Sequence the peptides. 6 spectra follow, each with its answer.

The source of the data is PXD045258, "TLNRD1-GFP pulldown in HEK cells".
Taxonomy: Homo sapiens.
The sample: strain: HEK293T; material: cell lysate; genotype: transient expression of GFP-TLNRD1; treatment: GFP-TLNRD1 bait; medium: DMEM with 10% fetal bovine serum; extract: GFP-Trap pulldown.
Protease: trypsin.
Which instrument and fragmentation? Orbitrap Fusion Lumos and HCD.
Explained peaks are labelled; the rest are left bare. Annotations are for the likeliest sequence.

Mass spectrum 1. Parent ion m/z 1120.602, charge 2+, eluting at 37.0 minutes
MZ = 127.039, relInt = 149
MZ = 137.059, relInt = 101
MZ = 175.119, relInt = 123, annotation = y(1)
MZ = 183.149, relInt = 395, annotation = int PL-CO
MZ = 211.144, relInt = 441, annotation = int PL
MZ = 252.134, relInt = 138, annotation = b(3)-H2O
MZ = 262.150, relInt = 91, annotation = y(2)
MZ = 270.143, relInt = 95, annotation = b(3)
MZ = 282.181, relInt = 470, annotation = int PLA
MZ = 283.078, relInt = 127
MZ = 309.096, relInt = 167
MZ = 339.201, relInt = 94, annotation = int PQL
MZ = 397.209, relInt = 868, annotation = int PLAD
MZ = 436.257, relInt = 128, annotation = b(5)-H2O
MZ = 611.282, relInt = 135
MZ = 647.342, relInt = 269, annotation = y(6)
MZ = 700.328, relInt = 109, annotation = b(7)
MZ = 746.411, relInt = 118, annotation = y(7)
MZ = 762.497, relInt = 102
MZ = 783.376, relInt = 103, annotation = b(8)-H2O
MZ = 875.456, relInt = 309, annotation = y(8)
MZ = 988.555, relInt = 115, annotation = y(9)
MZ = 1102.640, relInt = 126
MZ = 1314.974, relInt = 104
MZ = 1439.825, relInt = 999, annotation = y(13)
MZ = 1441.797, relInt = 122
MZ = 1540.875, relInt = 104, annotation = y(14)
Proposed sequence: ATPLADMTPQLLLEVSQGLSR (prob. 90%)
Molecular formula: C97H166N26O32S
Explained intensity: 81%
Order taken from the database: A1-P3, L4-M7, P9-L12, S16-L19

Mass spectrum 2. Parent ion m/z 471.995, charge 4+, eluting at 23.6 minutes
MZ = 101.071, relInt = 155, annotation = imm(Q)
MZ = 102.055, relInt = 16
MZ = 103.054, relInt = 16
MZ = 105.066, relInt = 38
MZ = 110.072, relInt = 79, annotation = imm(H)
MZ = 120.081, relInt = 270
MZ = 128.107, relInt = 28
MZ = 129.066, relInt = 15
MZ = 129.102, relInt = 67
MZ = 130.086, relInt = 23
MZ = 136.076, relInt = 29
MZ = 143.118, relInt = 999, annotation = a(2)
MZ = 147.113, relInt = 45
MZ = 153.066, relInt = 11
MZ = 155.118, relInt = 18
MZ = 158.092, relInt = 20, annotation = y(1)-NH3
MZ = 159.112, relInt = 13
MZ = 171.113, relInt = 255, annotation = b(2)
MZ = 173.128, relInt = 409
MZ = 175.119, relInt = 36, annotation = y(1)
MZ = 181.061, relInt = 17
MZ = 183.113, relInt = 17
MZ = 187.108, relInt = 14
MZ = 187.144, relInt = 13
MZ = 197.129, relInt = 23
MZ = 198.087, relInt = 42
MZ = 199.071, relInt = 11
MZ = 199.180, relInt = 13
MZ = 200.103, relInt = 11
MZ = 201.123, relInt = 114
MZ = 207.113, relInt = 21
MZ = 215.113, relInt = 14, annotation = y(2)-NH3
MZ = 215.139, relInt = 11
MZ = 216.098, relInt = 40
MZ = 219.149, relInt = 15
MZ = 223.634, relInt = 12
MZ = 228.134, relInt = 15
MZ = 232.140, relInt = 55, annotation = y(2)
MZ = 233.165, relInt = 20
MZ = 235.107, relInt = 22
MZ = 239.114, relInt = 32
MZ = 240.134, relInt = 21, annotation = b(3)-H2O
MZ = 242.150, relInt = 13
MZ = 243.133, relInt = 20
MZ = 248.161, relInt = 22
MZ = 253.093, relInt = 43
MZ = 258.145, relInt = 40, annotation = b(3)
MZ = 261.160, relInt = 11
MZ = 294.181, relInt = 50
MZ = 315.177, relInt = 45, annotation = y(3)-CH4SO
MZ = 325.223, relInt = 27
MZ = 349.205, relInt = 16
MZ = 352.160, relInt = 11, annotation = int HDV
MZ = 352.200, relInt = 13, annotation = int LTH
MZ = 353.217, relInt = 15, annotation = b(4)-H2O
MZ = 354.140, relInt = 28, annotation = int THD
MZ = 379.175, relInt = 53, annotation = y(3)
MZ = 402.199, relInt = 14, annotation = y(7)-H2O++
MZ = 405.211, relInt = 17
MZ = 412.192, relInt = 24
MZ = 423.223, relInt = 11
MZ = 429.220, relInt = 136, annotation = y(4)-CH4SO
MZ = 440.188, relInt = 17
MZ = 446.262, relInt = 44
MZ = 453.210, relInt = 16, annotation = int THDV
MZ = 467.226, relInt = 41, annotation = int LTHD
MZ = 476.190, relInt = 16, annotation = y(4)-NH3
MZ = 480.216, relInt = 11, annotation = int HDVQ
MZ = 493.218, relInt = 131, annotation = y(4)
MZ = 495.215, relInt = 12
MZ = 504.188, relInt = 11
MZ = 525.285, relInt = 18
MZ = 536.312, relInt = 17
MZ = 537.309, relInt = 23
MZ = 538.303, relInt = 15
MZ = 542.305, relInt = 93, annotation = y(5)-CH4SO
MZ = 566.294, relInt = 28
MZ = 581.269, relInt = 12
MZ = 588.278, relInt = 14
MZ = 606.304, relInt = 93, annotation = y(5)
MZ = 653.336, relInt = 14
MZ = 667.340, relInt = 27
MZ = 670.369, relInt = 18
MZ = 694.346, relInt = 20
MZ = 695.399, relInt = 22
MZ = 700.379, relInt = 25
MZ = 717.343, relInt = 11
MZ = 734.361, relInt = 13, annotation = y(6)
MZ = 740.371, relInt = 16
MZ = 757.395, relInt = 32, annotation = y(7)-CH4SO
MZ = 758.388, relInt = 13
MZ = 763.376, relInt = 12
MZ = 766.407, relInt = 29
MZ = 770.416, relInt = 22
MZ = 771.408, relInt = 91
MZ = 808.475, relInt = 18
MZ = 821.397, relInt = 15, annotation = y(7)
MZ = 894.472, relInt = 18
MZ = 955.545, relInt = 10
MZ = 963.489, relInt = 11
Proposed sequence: GLSILTHDVQSQLNM[Oxidation]GR (prob. 99%)
Molecular formula: C78H133N25O27S
Explained intensity: 52%
Order taken from the database: G1-L2, I4-Q10

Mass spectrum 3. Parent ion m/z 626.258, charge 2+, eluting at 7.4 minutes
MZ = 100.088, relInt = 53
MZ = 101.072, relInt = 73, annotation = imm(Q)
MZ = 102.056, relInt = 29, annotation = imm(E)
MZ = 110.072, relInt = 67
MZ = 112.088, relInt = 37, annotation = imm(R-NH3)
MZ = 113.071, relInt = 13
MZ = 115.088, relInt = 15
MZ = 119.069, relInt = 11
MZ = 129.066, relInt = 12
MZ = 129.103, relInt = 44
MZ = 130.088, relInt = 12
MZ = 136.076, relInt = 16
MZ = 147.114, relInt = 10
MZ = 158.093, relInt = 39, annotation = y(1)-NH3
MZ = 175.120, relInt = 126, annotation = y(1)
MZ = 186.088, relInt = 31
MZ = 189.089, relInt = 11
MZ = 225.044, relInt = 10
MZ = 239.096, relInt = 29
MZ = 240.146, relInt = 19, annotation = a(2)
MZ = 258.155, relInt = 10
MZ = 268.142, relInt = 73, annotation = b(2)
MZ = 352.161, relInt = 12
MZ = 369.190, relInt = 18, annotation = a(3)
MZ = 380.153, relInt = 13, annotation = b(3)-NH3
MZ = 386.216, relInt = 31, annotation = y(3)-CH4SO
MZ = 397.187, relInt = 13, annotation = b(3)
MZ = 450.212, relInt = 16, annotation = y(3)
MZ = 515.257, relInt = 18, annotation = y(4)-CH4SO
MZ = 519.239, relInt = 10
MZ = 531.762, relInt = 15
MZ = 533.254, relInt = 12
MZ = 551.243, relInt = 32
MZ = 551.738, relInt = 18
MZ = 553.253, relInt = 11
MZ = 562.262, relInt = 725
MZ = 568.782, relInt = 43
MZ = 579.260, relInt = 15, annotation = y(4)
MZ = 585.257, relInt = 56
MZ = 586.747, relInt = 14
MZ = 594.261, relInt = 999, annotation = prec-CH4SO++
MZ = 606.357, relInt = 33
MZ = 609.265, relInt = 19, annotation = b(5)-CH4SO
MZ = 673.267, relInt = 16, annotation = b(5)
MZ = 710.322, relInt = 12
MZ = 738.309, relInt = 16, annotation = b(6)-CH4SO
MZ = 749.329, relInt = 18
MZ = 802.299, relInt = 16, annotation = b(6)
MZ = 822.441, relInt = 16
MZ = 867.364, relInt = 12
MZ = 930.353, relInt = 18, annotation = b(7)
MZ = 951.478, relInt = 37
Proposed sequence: [Gln->pyro-Glu]-QREM[Oxidation]EEQM[Oxidation]R (prob. 90%)
Molecular formula: C47H78N16O20S2
Explained intensity: 53%
Order taken from the database: Q1-R2, M4-E5

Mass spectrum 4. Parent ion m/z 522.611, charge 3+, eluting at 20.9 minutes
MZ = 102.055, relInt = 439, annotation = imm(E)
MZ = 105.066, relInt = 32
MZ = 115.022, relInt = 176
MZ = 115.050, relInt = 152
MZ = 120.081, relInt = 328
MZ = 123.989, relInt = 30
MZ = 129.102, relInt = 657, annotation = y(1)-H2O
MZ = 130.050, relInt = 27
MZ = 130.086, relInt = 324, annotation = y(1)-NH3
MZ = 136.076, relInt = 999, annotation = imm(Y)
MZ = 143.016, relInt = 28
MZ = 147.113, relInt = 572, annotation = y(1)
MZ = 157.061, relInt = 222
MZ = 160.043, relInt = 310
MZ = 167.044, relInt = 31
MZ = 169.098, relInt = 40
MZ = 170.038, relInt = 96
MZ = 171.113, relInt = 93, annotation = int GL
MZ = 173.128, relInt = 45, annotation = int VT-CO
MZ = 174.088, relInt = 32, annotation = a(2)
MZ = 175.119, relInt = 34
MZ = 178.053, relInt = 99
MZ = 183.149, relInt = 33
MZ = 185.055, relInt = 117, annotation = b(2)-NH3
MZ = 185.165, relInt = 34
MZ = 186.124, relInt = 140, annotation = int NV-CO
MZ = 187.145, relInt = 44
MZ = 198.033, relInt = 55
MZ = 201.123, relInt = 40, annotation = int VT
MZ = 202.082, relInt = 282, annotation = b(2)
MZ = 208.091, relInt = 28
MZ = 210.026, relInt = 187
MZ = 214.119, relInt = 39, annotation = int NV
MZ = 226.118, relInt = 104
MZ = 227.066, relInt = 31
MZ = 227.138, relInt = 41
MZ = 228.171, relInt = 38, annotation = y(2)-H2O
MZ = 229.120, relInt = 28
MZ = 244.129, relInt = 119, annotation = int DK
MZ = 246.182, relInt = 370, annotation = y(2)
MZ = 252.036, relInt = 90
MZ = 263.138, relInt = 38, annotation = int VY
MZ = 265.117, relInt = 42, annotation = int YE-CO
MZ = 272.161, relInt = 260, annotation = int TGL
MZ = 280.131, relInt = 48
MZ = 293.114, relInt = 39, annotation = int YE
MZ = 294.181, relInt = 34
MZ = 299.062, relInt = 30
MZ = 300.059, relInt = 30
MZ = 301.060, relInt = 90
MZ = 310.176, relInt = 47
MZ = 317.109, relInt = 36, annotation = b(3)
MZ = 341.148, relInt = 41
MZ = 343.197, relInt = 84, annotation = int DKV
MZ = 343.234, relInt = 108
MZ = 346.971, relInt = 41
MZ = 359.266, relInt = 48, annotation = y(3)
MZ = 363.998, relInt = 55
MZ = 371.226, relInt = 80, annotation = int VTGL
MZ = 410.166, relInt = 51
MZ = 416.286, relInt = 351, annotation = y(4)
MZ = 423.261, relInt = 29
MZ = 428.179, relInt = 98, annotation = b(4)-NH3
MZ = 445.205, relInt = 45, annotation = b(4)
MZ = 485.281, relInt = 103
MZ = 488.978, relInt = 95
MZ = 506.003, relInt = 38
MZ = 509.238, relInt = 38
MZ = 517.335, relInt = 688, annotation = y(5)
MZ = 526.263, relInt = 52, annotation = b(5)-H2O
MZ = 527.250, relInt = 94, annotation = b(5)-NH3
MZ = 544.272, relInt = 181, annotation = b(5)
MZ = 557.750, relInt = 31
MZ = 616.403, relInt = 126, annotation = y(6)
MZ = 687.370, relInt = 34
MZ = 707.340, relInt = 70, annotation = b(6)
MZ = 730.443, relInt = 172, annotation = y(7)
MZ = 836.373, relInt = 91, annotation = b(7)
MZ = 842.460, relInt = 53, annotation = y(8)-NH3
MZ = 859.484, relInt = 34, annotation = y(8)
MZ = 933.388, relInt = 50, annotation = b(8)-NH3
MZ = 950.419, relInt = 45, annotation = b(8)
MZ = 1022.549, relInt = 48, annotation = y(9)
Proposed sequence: SNDKVYENVTGLVK (prob. 99%)
Molecular formula: C68H112N18O24
Explained intensity: 69%
Order taken from the database: S1-N2

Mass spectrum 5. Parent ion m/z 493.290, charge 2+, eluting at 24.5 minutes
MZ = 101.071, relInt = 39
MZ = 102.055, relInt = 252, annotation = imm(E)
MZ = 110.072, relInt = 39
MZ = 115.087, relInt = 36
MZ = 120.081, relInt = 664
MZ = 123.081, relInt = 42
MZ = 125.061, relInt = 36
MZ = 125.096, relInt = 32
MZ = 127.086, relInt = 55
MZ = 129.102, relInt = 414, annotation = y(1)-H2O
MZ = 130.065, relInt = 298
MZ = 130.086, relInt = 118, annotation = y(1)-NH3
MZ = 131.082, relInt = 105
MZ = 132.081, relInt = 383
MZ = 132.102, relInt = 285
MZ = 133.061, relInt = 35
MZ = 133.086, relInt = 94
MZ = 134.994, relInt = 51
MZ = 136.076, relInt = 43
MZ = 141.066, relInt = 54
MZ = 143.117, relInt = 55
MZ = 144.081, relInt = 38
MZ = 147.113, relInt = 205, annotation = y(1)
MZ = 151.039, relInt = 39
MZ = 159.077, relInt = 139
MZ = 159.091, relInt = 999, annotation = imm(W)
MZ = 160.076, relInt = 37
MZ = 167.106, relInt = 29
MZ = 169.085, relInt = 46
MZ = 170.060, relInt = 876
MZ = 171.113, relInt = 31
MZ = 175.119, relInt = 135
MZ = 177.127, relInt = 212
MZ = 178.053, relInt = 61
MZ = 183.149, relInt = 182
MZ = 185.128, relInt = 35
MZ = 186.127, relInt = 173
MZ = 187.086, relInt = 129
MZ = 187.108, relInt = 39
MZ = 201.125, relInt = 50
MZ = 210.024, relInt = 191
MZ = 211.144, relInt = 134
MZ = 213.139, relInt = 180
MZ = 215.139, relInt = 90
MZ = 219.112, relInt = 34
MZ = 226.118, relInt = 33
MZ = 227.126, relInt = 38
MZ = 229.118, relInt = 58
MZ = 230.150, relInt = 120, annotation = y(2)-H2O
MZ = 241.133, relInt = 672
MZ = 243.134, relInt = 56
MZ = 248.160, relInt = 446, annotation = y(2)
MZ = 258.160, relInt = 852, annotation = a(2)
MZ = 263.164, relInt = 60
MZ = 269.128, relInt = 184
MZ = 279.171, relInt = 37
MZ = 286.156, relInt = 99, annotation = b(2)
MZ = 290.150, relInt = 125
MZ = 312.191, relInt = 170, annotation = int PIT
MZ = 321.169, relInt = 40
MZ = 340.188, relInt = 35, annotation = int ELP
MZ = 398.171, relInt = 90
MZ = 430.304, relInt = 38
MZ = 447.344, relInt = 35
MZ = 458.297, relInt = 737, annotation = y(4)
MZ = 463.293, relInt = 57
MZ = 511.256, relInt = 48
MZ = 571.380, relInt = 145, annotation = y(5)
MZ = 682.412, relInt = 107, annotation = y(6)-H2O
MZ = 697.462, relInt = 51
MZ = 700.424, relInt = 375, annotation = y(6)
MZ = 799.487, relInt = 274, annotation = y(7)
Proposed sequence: WVELPITK (prob. 99%)
Molecular formula: C48H76N10O12
Explained intensity: 44%
Order taken from the database: P5-I6

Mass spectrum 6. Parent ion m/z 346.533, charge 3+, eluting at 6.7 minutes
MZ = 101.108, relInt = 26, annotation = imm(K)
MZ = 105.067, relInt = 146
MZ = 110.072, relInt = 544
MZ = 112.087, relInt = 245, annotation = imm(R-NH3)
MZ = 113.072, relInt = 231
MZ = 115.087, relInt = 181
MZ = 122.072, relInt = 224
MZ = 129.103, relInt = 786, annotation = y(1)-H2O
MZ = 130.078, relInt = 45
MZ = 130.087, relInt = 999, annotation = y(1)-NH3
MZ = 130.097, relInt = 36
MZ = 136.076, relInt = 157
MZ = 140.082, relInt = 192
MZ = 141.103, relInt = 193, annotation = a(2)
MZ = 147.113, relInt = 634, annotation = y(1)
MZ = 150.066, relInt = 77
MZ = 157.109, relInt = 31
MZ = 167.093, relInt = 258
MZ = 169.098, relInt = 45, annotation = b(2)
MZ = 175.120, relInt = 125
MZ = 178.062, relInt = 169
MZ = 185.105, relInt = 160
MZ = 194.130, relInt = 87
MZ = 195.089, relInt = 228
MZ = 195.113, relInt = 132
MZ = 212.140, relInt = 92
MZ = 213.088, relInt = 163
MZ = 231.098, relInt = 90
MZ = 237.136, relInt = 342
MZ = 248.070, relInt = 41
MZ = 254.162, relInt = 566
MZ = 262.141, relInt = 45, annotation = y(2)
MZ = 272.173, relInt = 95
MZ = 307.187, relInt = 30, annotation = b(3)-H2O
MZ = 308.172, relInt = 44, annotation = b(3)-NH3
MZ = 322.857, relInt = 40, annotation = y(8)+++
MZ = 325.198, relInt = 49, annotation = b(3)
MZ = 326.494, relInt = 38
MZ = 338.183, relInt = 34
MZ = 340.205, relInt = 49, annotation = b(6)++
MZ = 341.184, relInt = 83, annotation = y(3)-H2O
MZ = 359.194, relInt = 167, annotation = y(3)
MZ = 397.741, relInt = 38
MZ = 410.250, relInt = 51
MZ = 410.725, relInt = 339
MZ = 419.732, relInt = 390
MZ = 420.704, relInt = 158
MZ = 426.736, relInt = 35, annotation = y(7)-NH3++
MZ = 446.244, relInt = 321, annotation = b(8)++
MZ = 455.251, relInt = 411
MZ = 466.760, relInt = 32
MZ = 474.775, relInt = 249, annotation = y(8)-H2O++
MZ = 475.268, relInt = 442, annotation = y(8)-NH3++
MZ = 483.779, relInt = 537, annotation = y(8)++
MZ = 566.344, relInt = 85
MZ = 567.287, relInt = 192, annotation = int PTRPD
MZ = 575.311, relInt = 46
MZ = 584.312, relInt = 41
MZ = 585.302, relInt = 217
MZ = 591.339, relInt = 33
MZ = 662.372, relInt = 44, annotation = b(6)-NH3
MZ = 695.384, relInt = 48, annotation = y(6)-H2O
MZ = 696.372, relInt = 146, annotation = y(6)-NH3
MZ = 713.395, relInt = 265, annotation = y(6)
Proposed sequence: APRPTRPDK (prob. 99%)
Molecular formula: C44H76N16O13
Explained intensity: 47%
Order taken from the database: P4-R6